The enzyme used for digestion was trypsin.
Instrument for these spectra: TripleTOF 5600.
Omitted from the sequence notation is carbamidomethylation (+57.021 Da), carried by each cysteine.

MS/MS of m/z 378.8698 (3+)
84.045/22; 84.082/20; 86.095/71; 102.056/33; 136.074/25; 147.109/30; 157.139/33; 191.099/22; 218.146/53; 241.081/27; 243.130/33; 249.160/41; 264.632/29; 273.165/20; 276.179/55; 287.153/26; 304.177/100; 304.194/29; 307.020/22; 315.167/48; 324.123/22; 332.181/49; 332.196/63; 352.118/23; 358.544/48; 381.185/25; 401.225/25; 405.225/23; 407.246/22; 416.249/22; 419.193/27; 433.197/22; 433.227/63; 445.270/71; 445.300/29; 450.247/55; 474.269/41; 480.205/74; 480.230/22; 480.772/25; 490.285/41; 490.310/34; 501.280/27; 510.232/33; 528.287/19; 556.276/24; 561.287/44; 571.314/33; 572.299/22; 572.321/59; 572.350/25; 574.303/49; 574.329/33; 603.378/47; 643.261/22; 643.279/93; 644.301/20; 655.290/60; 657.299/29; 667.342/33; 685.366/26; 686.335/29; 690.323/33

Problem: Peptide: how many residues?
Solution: Length: 9 residues.

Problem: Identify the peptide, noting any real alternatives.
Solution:
* RFEQEINAK | very likely, 95%

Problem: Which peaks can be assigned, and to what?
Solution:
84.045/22 imm E-H2O; 84.082/20 imm K-NH3; 86.095/71 imm L/I; 102.056/33 imm E; 136.074/25 none; 147.109/30 none; 157.139/33 none; 191.099/22 none; 218.146/53 y(2); 241.081/27 none; 243.130/33 none; 249.160/41 none; 264.632/29 none; 273.165/20 none; 276.179/55 a(2); 287.153/26 b(2)-NH3; 304.177/100 b(2); 304.194/29 none; 307.020/22 none; 315.167/48 y(3)-NH3; 324.123/22 none; 332.181/49 none; 332.196/63 y(3); 352.118/23 none; 358.544/48 none; 381.185/25 none; 401.225/25 none; 405.225/23 a(3); 407.246/22 none; 416.249/22 none; 419.193/27 none; 433.197/22 none; 433.227/63 b(3); 445.270/71 y(4); 445.300/29 none; 450.247/55 none; 474.269/41 none; 480.205/74 none; 480.230/22 none; 480.772/25 none; 490.285/41 none; 490.310/34 none; 501.280/27 none; 510.232/33 none; 528.287/19 none; 556.276/24 none; 561.287/44 b(4); 571.314/33 none; 572.299/22 none; 572.321/59 none; 572.350/25 none; 574.303/49 none; 574.329/33 y(5); 603.378/47 none; 643.261/22 none; 643.279/93 none; 644.301/20 none; 655.290/60 none; 657.299/29 none; 667.342/33 none; 685.366/26 y(6)-NH3; 686.335/29 none; 690.323/33 b(5)

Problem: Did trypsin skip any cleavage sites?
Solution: The peptide has 1, after R1.

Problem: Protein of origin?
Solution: Serine/threonine-protein kinase 10 (STK10, O94804), residues 597 to 605.